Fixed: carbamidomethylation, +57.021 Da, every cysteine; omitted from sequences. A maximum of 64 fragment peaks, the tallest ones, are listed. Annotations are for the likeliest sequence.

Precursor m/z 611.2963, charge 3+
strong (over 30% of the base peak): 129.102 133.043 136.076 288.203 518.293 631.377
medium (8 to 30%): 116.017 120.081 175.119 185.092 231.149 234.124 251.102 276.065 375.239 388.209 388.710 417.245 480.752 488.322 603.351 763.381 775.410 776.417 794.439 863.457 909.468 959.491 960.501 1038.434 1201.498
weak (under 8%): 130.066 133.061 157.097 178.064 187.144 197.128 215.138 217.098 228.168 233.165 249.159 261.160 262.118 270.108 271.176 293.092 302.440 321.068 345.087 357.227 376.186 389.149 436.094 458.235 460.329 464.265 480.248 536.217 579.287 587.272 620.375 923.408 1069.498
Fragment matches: {"175.119": "y1", "288.203": "y2", "417.245": "y3", "518.293": "y4", "631.377": "y5", "794.439": "y6", "909.468": "y7", "1069.498": "y8", "228.168": "b2", "375.239": "b3", "488.322": "b4", "603.351": "b5", "763.381": "b6", "923.408": "b7", "1038.434": "b8", "1201.498": "b9", "271.176": "y2-NH3", "357.227": "b3-H2O", "460.329": "a4", "187.144": "int. IT-CO", "197.128": "int. IT-H2O", "215.138": "int. IT", "233.165": "int. FL-CO", "261.160": "int. FL", "276.065": "int. DC", "321.068": "int. CC", "376.186": "int. FLD", "389.149": "int. LDC", "436.094": "int. DCC", "536.217": "int. FLDC", "120.081": "immonium F", "133.043": "immonium C(cam)", "136.076": "immonium Y"}
Proposed peptide: KVFLDCCN[Deamidated]YITELR
Probability: 99%
Mods: deamidation on N8
Formula: C80H126N20O25S2
Calculated mass: 1830.8644 Da
Share of listed intensity explained: 67%
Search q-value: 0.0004
From protein: Complement C3 (C3, P01024)
Position in protein: 722-735
Protein's organism: Homo sapiens

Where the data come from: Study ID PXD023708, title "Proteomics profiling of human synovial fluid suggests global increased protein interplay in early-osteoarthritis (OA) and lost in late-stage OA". The analysed material came from Homo sapiens. Recorded for this sample: material: synovial fluid; clinical group: knee osteoarthritis. Digestion protease: trypsin. Tandem mass spectra were obtained on Q Exactive HF-X by means of HCD fragmentation.